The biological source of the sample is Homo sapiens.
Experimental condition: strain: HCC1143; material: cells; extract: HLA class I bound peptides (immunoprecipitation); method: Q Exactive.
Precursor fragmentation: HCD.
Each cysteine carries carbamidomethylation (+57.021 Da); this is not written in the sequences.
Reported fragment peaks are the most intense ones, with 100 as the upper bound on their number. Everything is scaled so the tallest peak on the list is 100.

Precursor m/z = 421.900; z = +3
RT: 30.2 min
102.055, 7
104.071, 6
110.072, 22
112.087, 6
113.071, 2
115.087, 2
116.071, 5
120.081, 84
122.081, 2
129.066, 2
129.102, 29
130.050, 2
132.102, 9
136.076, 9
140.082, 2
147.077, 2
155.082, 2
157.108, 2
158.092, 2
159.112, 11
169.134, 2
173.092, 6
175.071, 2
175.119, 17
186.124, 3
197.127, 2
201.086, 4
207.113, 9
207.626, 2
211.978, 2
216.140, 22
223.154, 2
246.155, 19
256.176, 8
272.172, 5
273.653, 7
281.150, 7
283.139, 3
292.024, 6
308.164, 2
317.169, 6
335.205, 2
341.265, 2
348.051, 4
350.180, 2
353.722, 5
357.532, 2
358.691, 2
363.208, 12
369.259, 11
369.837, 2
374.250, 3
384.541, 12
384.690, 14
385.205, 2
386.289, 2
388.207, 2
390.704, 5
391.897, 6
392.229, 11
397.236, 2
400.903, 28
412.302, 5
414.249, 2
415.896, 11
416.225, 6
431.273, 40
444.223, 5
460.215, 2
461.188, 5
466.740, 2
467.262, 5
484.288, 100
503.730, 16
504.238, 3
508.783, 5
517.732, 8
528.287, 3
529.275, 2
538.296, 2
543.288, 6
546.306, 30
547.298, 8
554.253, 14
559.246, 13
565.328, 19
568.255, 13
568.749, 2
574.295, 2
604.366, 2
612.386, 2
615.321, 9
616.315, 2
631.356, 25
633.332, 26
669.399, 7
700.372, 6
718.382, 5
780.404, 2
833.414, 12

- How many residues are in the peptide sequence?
  11 residues long.

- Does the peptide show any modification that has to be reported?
  No.

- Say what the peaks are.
  175.119: y1 +R
246.155: y2 +A
374.250: y3 +K
431.273: y4 +G
216.140: y4^2
273.653: y5^2 +D
633.332: y6 +S
317.169: y6^2
780.404: y7 +F
390.704: y7^2
256.176: b2 +RV
369.259: b3 +I
484.288: b4 +D
631.356: b5 +F
718.382: b6 +S
833.414: b7 +D
157.108: y1-H2O
158.092: y1-NH3
414.249: y4-NH3
207.626: y4-NH3^2
528.287: y5-H2O
529.275: y5-NH3
615.321: y6-H2O
308.164: y6-H2O^2
120.081: b2-NH3^2
467.262: b4-NH3
700.372: b6-H2O
341.265: a3
415.896: precursor-H2O^3
416.225: precursor-NH3^3
186.124: int. GK
112.087: immonium R-NH3

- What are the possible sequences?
  RVIDFSDGKAR
How sure: 99%